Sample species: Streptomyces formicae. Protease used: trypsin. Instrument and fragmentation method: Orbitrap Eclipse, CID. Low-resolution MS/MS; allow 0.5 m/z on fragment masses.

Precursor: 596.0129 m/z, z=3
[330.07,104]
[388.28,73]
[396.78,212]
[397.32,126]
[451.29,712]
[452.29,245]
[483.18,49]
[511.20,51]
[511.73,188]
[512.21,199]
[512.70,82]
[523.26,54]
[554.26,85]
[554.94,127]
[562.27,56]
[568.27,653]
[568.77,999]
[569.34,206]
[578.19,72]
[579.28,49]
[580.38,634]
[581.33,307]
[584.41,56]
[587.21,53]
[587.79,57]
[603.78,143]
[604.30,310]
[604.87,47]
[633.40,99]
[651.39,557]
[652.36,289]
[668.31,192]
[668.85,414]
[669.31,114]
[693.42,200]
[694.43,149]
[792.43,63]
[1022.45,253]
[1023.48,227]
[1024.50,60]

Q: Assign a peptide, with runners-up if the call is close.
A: (tmtpro)-FAAVVDDIAEK(tmtpro)
Estimated probability: 0.99

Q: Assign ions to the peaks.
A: 396.78 -> b5++; 451.29 -> y1+; 512.21 -> b7++; 523.26 -> b2+; 562.27 -> y2-H2O+; 568.77 -> b8++; 580.38 -> y2+; 581.33 -> y2+ isotope; 587.79 -> y8-H2O++; 604.30 -> b9++; 633.40 -> y3-H2O+; 651.39 -> y3+; 652.36 -> y3+ isotope; 668.85 -> b10++; 693.42 -> b4+; 792.43 -> b5+; 1022.45 -> b7+

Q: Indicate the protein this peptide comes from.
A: Protein translocase subunit SecA (secA, A0A291Q9L4), residues 433 to 443.